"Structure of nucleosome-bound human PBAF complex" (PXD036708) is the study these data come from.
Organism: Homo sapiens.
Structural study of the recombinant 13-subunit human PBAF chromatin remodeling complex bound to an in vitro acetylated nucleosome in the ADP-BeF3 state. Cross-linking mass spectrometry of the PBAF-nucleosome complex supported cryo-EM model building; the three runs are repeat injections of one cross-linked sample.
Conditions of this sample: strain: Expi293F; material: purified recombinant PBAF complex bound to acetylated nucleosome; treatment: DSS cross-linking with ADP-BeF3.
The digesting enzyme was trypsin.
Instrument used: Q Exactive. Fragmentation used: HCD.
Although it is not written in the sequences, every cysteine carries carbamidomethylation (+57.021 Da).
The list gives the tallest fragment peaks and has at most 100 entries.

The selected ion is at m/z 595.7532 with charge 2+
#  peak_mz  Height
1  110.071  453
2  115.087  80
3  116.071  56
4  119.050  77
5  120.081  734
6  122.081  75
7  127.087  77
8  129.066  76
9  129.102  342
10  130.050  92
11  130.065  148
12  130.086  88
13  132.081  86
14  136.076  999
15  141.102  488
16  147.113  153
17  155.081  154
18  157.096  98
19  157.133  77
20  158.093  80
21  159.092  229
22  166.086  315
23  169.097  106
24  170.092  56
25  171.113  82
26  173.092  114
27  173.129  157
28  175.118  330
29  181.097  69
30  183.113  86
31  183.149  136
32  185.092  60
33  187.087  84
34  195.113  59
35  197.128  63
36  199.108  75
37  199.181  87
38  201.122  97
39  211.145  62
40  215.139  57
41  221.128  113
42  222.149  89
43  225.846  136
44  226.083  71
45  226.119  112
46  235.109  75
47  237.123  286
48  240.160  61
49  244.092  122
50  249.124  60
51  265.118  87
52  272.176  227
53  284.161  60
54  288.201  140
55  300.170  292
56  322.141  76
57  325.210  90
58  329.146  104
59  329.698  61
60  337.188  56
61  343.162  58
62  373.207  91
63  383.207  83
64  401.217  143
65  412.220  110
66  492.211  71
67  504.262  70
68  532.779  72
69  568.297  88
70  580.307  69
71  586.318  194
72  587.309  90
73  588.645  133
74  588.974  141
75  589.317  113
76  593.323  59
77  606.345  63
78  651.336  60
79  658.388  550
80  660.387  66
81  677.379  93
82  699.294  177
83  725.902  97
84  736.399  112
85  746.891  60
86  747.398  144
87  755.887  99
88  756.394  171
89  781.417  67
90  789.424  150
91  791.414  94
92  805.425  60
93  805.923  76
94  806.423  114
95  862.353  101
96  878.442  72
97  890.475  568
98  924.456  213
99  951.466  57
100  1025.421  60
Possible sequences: {"TFNEPGSEYF": "25%"}
Peaks accounted for: Imm-F (120.08); Imm-Y (136.08); y1 (166.09); a2 (221.13); b2 (249.12); y2 (329.15); b4 (492.21); y6 (699.29); b8 (862.35); b9 (1025.42)